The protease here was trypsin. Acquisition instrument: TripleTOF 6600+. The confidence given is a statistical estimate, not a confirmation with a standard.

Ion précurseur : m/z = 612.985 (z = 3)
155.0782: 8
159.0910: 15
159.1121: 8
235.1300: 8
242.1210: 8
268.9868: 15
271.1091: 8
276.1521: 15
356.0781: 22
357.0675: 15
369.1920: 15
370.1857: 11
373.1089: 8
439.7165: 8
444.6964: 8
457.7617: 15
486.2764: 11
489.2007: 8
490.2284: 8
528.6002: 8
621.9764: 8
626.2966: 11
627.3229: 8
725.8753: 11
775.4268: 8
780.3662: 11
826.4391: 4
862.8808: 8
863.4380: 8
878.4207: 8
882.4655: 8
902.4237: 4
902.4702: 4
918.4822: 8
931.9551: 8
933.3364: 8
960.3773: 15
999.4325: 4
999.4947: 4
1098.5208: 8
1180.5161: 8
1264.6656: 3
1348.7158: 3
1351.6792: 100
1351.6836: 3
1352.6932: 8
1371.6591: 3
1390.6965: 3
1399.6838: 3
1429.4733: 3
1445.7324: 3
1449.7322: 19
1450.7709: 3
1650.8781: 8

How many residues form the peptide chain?
16 amino acid residues.

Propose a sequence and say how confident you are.
WTVVPGVEMLVHQGER
Confidence in the match: 99%

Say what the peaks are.
159.0910 (immonium W) | 369.1920 (b3-H2O+) | 486.2764 (b4+) | 626.2966 (y5+) | 627.3229 (int(PGVEML)) | 725.8753 (y13++) | 775.4268 (y14++) | 999.4947 (b9+) | 1098.5208 (y9+) | 1348.7158 (b12+) | 1351.6792 (y12+) | 1352.6932 (y12+ 13C) | 1450.7709 (y13+) | 1650.8781 (y15+)

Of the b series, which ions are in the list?
b4, b9 and b12.

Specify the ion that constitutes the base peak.
The identity of the m/z 1351.6792 peak is y12+: the last 12 residues (PGVEMLVHQGER), charge 1+.

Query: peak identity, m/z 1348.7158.
m/z 1348.7158 represents b12+, namely the first 12 residues (WTVVPGVEMLVH), charge 1+.

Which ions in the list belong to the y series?
y5, y9, y12, y13, y14 and y15.